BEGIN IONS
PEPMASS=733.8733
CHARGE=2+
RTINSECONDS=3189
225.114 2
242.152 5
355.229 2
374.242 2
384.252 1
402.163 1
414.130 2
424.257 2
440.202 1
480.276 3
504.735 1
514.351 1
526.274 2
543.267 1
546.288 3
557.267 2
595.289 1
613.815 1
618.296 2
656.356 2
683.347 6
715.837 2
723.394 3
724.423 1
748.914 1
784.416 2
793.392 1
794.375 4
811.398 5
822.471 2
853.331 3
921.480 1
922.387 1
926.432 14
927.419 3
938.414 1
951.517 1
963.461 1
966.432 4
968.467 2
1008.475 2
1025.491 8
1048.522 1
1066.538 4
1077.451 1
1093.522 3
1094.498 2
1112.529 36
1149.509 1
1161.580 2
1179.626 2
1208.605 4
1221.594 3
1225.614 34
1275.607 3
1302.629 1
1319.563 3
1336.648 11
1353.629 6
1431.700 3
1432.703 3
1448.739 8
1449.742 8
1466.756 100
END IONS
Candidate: LQISVDQHGDNLK
ID confidence: 90%
Runners-up: none
Mods: none
Chemical formula: C62H103N19O22
Precursor error: -13.9 ppm
Explained intensity: 73%
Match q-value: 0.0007
Observed mass: 1465.732 Da
Cleavage: one end was not made by the enzyme
Ion assignments:
ion	m/z
b2	242.15
b3	355.23
y3	374.24
b4-18	424.26
y9-17^2	504.74
y5	546.29
b11-18^2	595.29
b6	656.36
y6	683.35
b7	784.42
y7-18	793.39
y7-17	794.38
y7	811.40
b8	921.48
y8	926.43
y9-17	1008.48
y9	1025.49
b10	1093.52
y10	1112.53
y11-17	1208.61
y11	1225.61
b12-18	1302.63
y12-17	1336.65
p	1466.76

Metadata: organism=Homo sapiens. Protease used: trypsin. Instrument for these spectra: timsTOF Pro 2.